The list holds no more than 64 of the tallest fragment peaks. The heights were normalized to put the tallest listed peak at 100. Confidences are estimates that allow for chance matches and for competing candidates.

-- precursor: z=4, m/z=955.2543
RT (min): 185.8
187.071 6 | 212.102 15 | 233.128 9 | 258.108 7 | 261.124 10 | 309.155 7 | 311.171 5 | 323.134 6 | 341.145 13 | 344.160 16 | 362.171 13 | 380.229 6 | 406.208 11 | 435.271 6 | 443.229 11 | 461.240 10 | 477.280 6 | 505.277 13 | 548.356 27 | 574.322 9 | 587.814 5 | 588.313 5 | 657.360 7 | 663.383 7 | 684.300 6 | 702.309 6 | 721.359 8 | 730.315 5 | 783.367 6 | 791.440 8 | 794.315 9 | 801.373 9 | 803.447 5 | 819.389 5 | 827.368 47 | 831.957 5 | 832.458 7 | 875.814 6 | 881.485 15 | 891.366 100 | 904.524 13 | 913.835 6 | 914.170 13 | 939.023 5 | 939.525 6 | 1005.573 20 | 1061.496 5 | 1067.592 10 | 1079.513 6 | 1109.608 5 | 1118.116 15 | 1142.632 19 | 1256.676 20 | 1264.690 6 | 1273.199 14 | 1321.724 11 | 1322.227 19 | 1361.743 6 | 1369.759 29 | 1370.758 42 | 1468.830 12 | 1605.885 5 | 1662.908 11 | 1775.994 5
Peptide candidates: {"EGATPYTVLM(ox)PPPNVTGSLTLGHVLNHTLQDIFIR": "99%"}
Error: +0.2 ppm
Backbone bonds with an ion: 22 of 34
Protein: Valine--tRNA ligase (valS, Q8KC74)
Location: 43-77
Neutral mass: 3816.988 Da
Fragment matches: 1370.758: y11 iso1, 1369.759: y11, 548.356: y4, 1005.573: y8, 1256.676: y10, 1322.227: y24++ iso1, 1142.632: y9, 344.160: TPY-H2O internal, 1118.116: y20++, 212.102: PN internal, 881.485: y24+++, 1273.199: y23++, 914.170: y25+++ iso1, 341.145: b4-H2O, 505.277: PPPNV internal, 362.171: TPY internal, 904.524: y7, 1468.830: y12, 1662.908: y14, 406.208: PPPN internal, 1321.724: y24++, 1067.592: y19++, 261.124: PY internal, 461.240: PYTV internal, 233.128: PY-CO internal, 801.373: b8-H2O, 574.322: PYTVL internal, 721.359: PYTVLM(ox) internal, 791.440: y6, 309.155: PPN internal, 663.383: y5, 832.458: y14++ iso1, 258.108: b3, 702.309: b7-H2O, 187.071: b2, 913.835: y25+++, 939.525: y16++ iso1, 1264.690: y23-NH3++, 1361.743: y25-NH3++, 435.271: y3, 1079.513: b10, 1109.608: y20-NH3++, 1061.496: b10-H2O, 311.171: PNV internal, 1605.885: y13, 803.447: y13++, 831.957: y14++, 819.389: b8, 1775.994: y15, 939.023: y16++

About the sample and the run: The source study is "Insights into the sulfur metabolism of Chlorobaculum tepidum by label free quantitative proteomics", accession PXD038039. The sample analysed here came from Chlorobaculum tepidum TLS. Sample conditions: material: whole cell lysate; time: 40 hours post incubation. For digestion, trypsin was used. The experiment used HCD for fragmentation.